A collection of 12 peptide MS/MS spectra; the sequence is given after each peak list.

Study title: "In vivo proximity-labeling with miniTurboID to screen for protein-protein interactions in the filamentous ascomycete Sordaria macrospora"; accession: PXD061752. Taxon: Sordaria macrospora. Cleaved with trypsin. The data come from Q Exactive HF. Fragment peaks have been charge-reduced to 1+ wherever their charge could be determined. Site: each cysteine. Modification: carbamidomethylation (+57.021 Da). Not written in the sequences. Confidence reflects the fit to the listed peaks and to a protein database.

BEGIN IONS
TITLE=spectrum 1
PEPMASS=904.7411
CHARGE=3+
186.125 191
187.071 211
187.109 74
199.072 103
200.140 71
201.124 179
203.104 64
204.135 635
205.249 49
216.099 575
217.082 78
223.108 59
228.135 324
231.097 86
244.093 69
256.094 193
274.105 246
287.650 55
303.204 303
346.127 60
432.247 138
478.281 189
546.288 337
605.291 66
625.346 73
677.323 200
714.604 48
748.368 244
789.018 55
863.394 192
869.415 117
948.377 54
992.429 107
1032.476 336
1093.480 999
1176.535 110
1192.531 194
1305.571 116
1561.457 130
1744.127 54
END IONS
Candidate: LNIHFDEYSGESQVTEDAMNEVGK (prob. 99%)
Source protein: arginine--tRNA ligase (SMACR_08028, A0A8S8ZRE2) | Residues: 399-422 | Observed mass: 2711.201 Da | Residues whose order the peaks leave open: L1-N2, I3-H4, D6-E7, S9-G10, S12-V14, G23-K24
Peak assignments: 186.125 [y_2-H2O], 187.071 [internal GE], 187.109 [y_2-NH3], 199.072 [internal ES-H2O], 200.140 [a_2], 201.124 [internal VT], 203.104 [internal TE-CO], 204.135 [y_2], 216.099 [internal SQ], 217.082 [internal ES], 228.135 [b_2], 231.097 [internal TE], 244.093 [internal NE], 256.094 [internal SGE-H2O], 274.105 [internal SGE], 303.204 [y_3], 346.127 [internal TED], 432.247 [y_4], 478.281 [b_4], 546.288 [y_5], 625.346 [b_5], 677.323 [y_6], 748.368 [y_7], 863.394 [y_8], 869.415 [b_7], 992.429 [y_9], 1032.476 [b_8], 1093.480 [y_10], 1176.535 [b_10], 1305.571 [b_11]

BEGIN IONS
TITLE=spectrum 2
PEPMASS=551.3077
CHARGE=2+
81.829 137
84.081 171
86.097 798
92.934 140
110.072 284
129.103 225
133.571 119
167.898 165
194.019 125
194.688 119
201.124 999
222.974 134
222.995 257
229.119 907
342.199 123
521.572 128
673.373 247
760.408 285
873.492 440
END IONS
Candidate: VELSCLRPK (prob. 90%)
Source protein: Uncharacterized protein (SMACR_09422, A0A8S8ZG14) | Residues: 43-51 | Observed mass: 1100.601 Da | Residues whose order the peaks leave open: V1-E2, C5-K9
Peak assignments: 84.081 [imm K-NH3], 86.097 [imm L/I], 129.103 [y_1-H2O], 201.124 [a_2], 229.119 [b_2], 342.199 [b_3], 673.373 [y_5], 760.408 [y_6], 873.492 [y_7]

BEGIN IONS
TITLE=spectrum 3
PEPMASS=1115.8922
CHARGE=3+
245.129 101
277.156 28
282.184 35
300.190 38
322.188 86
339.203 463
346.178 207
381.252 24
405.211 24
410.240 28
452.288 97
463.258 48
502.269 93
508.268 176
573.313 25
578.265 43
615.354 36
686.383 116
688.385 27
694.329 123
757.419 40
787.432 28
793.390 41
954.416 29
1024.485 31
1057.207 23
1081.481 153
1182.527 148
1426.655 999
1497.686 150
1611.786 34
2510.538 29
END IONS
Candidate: YSIVVAATASEAAPLQYLAPFTGACVGEWFR (prob. 90%)
Source protein: ATP synthase subunit alpha (SMACR_05959, A0A8S8ZW40) | Residues: 269-299 | Observed mass: 3344.655 Da | Residues whose order the peaks leave open: Y1-V4, V5-L18, P20-F21, A24-C25, G27-E28, F30-R31
Peak assignments: 245.129 [internal PF], 277.156 [internal YL], 300.190 [internal SIV], 322.188 [y_2], 339.203 [internal PLQ], 346.178 [b_3-H2O], 405.211 [internal LQY], 410.240 [internal APLQ], 463.258 [b_4], 502.269 [internal PLQY], 508.268 [y_3], 615.354 [b_6-H2O], 686.383 [b_7-H2O], 694.329 [y_5], 787.432 [b_8-H2O], 793.390 [y_6], 1024.485 [y_8], 1081.481 [y_9], 1182.527 [y_10], 1426.655 [y_12], 1497.686 [y_13]

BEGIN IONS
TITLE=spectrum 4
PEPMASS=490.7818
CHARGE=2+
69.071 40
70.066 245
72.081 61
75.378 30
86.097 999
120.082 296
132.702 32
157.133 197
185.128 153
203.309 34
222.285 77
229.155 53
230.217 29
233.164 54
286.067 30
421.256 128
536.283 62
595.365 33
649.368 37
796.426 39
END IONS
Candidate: IAFIDFVR (prob. 99%)
Source protein: Protein kinase domain-containing protein (SMACR_02146, A0A8S8ZUZ2) | Residues: 656-663 | Observed mass: 979.549 Da | Residues whose order the peaks leave open: I1-A2, F6-R8
Peak assignments: 72.081 [imm V], 86.097 [imm L/I], 120.082 [imm F], 157.133 [a_2], 185.128 [b_2], 421.256 [y_3], 536.283 [y_4], 649.368 [y_5]

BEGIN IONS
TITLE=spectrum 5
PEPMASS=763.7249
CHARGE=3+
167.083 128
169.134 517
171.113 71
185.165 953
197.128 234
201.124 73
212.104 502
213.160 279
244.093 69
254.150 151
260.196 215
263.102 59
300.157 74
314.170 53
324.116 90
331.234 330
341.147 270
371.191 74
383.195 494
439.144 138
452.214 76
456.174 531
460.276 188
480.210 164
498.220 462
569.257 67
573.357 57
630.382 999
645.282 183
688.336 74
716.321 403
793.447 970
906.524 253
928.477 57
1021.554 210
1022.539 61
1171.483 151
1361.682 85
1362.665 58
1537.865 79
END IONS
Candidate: LVPVGEDFAPNEDLYGLEALK (prob. 99%)
Source protein: NADH-quinone oxidoreductase subunit D domain-containing protein (SMACR_05824, A0A8S8ZMT9) | Residues: 54-74 | Observed mass: 2288.153 Da | Residues whose order the peaks leave open: L1-V2, P3-A9, P10-E12, L20-K21
Peak assignments: 169.134 [internal VP-CO], 171.113 [internal GL], 185.165 [a_2], 197.128 [internal VP], 212.104 [internal PN], 213.160 [b_2], 244.093 [internal NE], 254.150 [internal PVG], 260.196 [y_2], 263.102 [internal DF], 300.157 [internal GLE], 314.170 [internal LEA], 331.234 [y_3], 341.147 [internal PNE], 371.191 [internal GLEA], 383.195 [internal PVGE], 456.174 [internal PNED], 460.276 [y_4], 498.220 [internal PVGED], 569.257 [internal PNEDL], 573.357 [y_5], 630.382 [y_6], 645.282 [internal PVGEDF], 793.447 [y_7], 906.524 [y_8], 928.477 [b_9], 1021.554 [y_9], 1361.682 [y_12]

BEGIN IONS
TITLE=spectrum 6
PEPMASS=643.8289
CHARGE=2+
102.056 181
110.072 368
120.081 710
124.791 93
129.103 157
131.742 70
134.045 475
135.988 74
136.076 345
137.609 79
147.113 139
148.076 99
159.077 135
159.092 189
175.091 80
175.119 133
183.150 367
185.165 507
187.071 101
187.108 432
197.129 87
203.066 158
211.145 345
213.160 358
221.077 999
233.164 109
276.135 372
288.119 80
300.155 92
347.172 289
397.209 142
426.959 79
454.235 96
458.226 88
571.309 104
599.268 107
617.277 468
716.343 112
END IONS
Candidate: VLASAEVPLGESD (prob. 90%)
Source protein: Hsp70 protein (SMACR_08182, A0A8S8ZNT1) | Residues: 754-766 | Observed mass: 1285.643 Da | Residues whose order the peaks leave open: V1-L2, A3-E6, P8-E11
Peak assignments: 102.056 [imm E], 134.045 [y_1], 185.165 [a_2], 203.066 [y_2-H2O], 213.160 [b_2], 221.077 [y_2], 288.119 [internal SAE], 300.155 [internal AEV], 397.209 [internal AEVP], 571.309 [b_6], 599.268 [y_6-H2O], 617.277 [y_6], 716.343 [y_7]

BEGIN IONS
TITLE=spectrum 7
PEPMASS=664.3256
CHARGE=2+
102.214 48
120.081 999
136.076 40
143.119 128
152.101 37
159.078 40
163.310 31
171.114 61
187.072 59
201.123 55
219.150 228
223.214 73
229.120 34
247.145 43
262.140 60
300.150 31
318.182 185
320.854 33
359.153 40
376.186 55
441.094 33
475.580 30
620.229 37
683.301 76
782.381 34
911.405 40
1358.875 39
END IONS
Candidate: GLFVEVSGYNDK (prob. 90%)
Source protein: Uncharacterized protein (SMACR_12071, A0A8S8ZY69) | Residues: 814-825 | Observed mass: 1326.637 Da | Residues whose order the peaks leave open: G1-L2, E5-V6, S7-Y9, D11-K12
Peak assignments: 120.081 [imm F], 136.076 [imm Y], 143.119 [a_2], 171.114 [b_2], 201.123 [internal VE-CO], 219.150 [internal FV-CO], 229.120 [internal VE], 247.145 [internal FV], 262.140 [y_2], 318.182 [b_3], 359.153 [y_3-NH3], 376.186 [y_3], 683.301 [y_6], 911.405 [y_8]

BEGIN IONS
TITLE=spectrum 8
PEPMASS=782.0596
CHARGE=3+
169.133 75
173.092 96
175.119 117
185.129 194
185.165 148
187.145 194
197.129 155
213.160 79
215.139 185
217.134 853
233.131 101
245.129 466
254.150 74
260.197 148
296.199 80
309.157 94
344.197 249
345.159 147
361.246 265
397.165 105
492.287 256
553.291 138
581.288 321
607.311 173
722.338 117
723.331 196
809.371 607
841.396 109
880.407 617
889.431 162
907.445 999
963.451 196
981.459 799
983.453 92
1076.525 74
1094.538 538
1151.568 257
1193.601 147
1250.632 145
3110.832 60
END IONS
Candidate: AICVHPTQPFVLTASDDMTIK (prob. 99%)
Source protein: Coatomer subunit beta' (SMACR_03013, A0A8S8ZFS9) | Residues: 102-122 | Observed mass: 2343.157 Da | Residues whose order the peaks leave open: A1-I2, V4-H5, P6-Q8, P9-F10, I20-K21
Peak assignments: 173.092 [internal TA], 185.129 [b_2], 185.165 [internal VL-CO], 187.145 [internal LT-CO], 197.129 [internal LT-H2O], 213.160 [internal VL], 215.139 [internal LT], 217.134 [internal PF-CO], 245.129 [internal PF], 260.197 [y_2], 344.197 [internal PFV], 345.159 [b_3], 361.246 [y_3], 397.165 [internal CVH], 492.287 [y_4], 553.291 [a_5], 581.288 [b_5], 607.311 [y_5], 722.338 [y_6], 809.371 [y_7], 880.407 [y_8], 889.431 [b_8-H2O], 907.445 [b_8], 963.451 [y_9-H2O], 981.459 [y_9], 983.453 [b_18-H2O^2], 1076.525 [y_10-H2O], 1094.538 [y_10], 1151.568 [b_10], 1193.601 [y_11], 1250.632 [b_11]

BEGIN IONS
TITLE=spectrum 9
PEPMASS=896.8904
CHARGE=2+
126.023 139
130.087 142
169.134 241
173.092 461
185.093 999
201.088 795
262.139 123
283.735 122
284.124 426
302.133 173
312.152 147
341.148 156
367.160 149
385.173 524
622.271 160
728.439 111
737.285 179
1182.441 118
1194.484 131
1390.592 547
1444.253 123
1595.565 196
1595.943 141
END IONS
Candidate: AETTPVDNEVDSSDADK (prob. 90%)
Source protein: Uncharacterized protein (SMACR_08204, A0A8S8ZES2) | Residues: 487-503 | Observed mass: 1791.766 Da | Residues whose order the peaks leave open: A1-E2, P5-V6, D7-V10, S12-A15, D16-K17
Peak assignments: 130.087 [y_1-NH3], 173.092 [a_2], 201.088 [b_2], 262.139 [y_2], 284.124 [b_3-H2O], 302.133 [b_3], 312.152 [internal PVD], 385.173 [b_4-H2O], 622.271 [y_6], 737.285 [y_7], 1194.484 [y_11], 1390.592 [y_13]

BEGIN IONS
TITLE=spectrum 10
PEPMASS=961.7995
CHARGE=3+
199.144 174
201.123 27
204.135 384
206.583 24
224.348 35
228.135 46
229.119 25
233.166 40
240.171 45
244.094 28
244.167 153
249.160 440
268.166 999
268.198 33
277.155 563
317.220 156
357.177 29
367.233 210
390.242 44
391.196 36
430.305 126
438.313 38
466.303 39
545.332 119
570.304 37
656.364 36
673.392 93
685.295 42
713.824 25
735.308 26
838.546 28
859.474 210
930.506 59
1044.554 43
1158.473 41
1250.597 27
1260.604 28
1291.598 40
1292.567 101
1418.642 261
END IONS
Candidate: VVPAVPTGYHETEQDSENAWQDLIGK (prob. 90%)
Source protein: Uncharacterized protein (SMACR_03665, A0A8S8ZZV3) | Residues: 270-295 | Observed mass: 2882.377 Da | Residues whose order the peaks leave open: P3-A4, P6-E17, G25-K26
Peak assignments: 199.144 [b_2], 204.135 [y_2], 268.166 [internal VPA], 268.198 [a_3], 317.220 [y_3], 357.177 [internal QDL], 367.233 [b_4], 430.305 [y_4], 466.303 [b_5], 545.332 [y_5], 656.364 [y_6-NH3], 673.392 [y_6], 685.295 [internal PTGYHE], 859.474 [y_7], 930.506 [y_8], 1044.554 [y_9]

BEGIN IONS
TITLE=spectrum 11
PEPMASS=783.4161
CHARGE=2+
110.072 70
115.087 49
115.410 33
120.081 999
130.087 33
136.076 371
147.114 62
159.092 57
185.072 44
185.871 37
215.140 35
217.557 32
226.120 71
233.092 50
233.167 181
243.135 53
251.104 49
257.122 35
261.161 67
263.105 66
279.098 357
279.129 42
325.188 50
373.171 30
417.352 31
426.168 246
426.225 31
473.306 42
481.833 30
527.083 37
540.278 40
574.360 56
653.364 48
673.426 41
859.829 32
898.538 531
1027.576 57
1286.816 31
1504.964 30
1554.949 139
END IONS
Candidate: YDFLEPQVTNLVK (prob. 99%)
Source protein: Chitin synthase A (SMACR_01799, A0A8S9A0I3) | Residues: 988-1000 | Observed mass: 1564.818 Da | Residues whose order the peaks leave open: Y1-D2, P6-Q7, N10-V12
Peak assignments: 120.081 [imm F], 130.087 [y_1-NH3], 136.076 [imm Y], 147.114 [y_1], 215.140 [internal LE-CO], 226.120 [internal PQ], 233.167 [internal FL-CO], 243.135 [internal LE], 251.104 [a_2], 261.161 [internal FL], 263.105 [internal DF], 279.098 [b_2], 325.188 [internal PQV], 426.168 [b_3], 473.306 [y_4], 540.278 [internal PQVTN], 574.360 [y_5], 653.364 [internal PQVTNL], 673.426 [y_6], 898.538 [y_8], 1027.576 [y_9]

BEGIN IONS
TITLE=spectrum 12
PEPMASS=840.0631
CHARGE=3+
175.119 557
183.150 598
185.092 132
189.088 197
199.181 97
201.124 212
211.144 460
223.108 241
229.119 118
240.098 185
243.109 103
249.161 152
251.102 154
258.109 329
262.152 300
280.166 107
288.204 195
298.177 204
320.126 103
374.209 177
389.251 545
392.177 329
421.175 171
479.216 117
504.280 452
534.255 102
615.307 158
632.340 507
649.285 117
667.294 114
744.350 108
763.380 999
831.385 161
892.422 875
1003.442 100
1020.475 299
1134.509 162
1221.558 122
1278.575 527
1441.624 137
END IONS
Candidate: TSSYLDLSPLYGSNQEMQDTIR (prob. 99%)
Source protein: Linoleate diol synthase (SMACR_09193, A0A8S9A3N1) | Residues: 264-285 | Observed mass: 2517.167 Da | Residues whose order the peaks leave open: T1-S2, S3-D6, L7-L10, S13-N14
Peak assignments: 175.119 [y_1], 183.150 [internal PL-CO], 185.092 [internal SP], 189.088 [b_2], 201.124 [internal LS], 211.144 [internal PL], 223.108 [internal SY-CO], 229.119 [internal LD], 243.109 [internal NQ], 251.102 [internal SY], 258.109 [b_3-H2O], 280.166 [internal LSP-H2O], 288.204 [y_2], 298.177 [internal LSP], 374.209 [internal PLY], 389.251 [y_3], 421.175 [b_4-H2O], 479.216 [internal SYLD], 504.280 [y_4], 534.255 [b_5-H2O], 615.307 [y_5-NH3], 632.340 [y_5], 649.285 [b_6-H2O], 667.294 [b_6], 763.380 [y_6], 892.422 [y_7], 1003.442 [y_8-NH3], 1020.475 [y_8], 1221.558 [y_10], 1278.575 [y_11], 1441.624 [y_12]